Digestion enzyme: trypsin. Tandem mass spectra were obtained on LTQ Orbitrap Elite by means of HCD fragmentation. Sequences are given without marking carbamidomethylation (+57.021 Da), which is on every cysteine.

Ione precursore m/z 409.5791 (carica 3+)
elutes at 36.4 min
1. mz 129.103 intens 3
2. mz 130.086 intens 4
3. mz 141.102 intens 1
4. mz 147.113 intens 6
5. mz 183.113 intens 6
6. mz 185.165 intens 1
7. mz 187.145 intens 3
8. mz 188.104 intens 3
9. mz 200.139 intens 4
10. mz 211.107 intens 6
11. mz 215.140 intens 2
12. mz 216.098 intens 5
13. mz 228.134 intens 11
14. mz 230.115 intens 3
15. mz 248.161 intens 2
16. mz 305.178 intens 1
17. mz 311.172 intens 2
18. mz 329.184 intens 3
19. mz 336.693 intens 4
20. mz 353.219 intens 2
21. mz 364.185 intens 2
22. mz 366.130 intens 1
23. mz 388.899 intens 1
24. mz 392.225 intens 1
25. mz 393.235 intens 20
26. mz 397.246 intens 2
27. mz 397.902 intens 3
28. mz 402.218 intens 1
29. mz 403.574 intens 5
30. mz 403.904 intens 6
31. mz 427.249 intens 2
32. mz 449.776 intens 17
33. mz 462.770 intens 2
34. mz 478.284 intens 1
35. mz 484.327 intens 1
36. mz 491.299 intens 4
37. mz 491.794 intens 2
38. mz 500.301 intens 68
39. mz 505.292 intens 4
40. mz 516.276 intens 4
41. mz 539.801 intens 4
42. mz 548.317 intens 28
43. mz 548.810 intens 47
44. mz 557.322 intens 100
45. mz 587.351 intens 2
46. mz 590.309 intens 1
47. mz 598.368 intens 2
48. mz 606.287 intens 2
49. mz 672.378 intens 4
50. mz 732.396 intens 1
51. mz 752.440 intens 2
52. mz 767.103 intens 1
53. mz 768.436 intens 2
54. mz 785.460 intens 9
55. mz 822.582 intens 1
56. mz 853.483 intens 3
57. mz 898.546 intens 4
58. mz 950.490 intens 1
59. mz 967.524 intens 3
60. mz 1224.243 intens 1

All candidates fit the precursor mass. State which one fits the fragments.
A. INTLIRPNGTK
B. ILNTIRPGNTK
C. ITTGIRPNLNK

Answer: A
Matched fragment ions of the b and y series: 14 for A, 8 for B and 5 for C.

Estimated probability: 0.99
Fragment assignments:
  129.103 y(1)-H2O
  130.086 y(1)-NH3
  147.113 y(1)
  187.145 TL-CO internal
  188.104 NT-CO internal
  200.139 a(2)
  211.107 b(2)-NH3
  215.140 TL internal
  216.098 NT internal
  228.134 b(2)
  248.161 y(2)
  305.178 y(3)
  311.172 b(3)-H2O
  329.184 b(3)
  336.693 y(6) 2+
  393.235 y(7) 2+
  403.574 p-H2O 3+
  403.904 p-NH3 3+
  449.776 y(8) 2+
  484.327 TLIR internal
  491.299 y(9)-H2O 2+
  500.301 y(9) 2+
  516.276 y(5)
  548.317 y(10)-H2O 2+
  548.810 y(10)-NH3 2+
  557.322 y(10) 2+
  672.378 y(6)
  768.436 y(7)-NH3
  785.460 y(7)
  898.546 y(8)